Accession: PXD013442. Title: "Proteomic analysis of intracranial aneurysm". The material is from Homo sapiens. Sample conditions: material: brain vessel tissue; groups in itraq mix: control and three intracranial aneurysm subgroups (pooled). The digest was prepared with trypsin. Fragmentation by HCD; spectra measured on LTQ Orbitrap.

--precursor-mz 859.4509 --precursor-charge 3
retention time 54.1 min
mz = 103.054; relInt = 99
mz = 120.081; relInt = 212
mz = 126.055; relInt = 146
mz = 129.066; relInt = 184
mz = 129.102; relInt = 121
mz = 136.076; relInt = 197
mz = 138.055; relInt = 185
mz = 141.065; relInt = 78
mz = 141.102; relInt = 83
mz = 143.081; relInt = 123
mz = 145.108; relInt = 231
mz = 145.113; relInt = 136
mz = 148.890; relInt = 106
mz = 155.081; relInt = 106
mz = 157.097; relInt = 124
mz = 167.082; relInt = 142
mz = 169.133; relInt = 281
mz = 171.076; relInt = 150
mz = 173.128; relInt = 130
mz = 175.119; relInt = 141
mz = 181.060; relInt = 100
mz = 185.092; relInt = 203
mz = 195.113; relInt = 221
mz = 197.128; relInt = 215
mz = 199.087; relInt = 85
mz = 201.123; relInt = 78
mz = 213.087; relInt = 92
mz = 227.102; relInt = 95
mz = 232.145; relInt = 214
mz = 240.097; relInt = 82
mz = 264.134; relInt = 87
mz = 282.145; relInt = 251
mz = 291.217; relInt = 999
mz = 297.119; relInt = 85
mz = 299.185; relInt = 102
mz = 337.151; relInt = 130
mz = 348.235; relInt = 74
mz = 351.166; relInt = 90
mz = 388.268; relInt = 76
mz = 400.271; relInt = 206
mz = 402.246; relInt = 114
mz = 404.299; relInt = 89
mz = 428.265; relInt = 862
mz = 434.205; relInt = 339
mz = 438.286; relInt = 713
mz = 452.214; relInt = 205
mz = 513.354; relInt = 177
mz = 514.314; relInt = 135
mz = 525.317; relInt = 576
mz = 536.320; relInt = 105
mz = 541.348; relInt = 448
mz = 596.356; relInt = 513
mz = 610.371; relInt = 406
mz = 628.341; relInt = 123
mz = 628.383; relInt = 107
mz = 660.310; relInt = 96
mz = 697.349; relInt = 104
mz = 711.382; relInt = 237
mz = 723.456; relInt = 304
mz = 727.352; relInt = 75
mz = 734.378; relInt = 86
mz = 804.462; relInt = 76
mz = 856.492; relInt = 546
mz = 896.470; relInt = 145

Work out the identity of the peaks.
291.217,y1
438.286,y2
525.317,y3
596.356,y4
711.382,y5
896.470,y7
232.145,b1
428.265,b3
541.348,b4
628.383,b5
856.492,b7
610.371,b5-H2O
723.456,b6-H2O
400.271,a3
513.354,a4
157.097,int PS-CO
167.082,int PS-H2O
169.133,int PV-CO
173.128,int IS-CO
185.092,int PS
195.113,int PP
197.128,int PV
201.123,int IS
213.087,int DP
264.134,int PPS-H2O
282.145,int PPS
120.081,imm. F

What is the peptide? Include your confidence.
(itraq4)-SPVISIDPPSSTVQQGQDASFK(itraq4) 0.99